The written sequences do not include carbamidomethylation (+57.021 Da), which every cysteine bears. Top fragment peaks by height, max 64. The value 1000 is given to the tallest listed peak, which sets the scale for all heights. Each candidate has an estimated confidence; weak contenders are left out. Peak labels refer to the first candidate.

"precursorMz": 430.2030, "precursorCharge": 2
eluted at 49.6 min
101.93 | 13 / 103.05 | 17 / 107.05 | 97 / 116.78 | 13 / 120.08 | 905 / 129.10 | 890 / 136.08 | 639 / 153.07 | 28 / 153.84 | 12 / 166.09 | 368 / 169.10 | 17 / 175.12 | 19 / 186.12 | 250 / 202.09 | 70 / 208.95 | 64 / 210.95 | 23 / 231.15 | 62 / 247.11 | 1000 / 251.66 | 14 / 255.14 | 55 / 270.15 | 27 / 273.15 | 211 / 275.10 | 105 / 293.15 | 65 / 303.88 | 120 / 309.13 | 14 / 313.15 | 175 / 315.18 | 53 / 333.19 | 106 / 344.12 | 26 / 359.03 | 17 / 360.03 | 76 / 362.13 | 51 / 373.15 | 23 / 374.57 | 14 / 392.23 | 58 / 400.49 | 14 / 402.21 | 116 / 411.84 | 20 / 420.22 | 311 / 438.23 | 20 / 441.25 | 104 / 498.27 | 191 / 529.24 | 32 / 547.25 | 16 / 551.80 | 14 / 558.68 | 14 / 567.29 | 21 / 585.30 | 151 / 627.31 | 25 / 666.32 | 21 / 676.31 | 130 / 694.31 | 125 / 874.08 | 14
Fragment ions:
- 247.11: a2
- 120.08: Imm-F
- 136.08: Imm-Y
- 166.09: y1
- 420.22: SGKF internal
- 186.12: GK internal
- 273.15: SGK internal
- 498.27: y4
- 313.15: y2
- 585.30: y5
- 676.31: b6-H2O
- 694.31: b6
- 333.19: GKF internal
- 275.10: b2
- 441.25: y3
- 293.15: y5++
- 255.14: SGK-H2O internal
- 362.13: b3
- 529.24: b5-H2O
- 344.12: b3-H2O
- 666.32: a6
- 567.29: y5-H2O
- 547.25: b5
Candidates:
1. [Gln->pyro-Glu]-QYSGKFF [almost certain, 99%]
Elemental formula: C43H54N8O11 | Precursor mass error: +0.3 ppm | Intensity explained: 72% | Bonds covered: 5 of 6 | Taxon: Homo sapiens | Observed mass: 858.391 Da

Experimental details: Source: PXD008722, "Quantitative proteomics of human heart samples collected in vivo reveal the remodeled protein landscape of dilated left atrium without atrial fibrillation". The sample was sourced from Homo sapiens. Experimental condition: material: right atrium biopsy; clinical group: mitral valve regurgitation; fraction: 12. Protease: trypsin. Fragmentation: HCD; instrument: Q Exactive.